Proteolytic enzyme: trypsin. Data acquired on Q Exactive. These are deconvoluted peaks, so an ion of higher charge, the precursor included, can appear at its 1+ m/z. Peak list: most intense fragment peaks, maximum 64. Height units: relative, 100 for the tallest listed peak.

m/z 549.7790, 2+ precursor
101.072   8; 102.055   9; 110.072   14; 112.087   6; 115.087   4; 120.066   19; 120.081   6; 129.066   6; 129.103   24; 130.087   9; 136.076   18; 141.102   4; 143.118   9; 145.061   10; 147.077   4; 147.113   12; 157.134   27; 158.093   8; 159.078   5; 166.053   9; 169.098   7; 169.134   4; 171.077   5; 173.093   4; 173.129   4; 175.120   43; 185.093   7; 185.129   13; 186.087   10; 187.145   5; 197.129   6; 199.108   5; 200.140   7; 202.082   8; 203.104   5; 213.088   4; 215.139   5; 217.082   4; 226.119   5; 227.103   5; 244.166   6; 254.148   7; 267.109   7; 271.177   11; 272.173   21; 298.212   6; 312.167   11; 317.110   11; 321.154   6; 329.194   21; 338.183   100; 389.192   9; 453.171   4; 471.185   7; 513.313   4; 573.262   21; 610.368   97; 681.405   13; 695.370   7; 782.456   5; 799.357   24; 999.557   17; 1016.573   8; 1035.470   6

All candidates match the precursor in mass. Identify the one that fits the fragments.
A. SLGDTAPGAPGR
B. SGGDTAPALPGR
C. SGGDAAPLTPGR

B
How many b and y ions does each candidate match? 2 for A, 9 for B and 6 for C.

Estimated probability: 99%
Fragment matches: 175.12: y1 +R, 329.19: y3 +PG, 513.31: y5 +AL, 610.37: y6 +P, 681.41: y7 +A, 782.46: y8 +T, 145.06: b2 +SG, 202.08: b3 +G, 317.11: b4 +D, 158.09: y1-NH3, 312.17: y3-NH3, 471.19: b6-H2O, 112.09: immonium R-NH3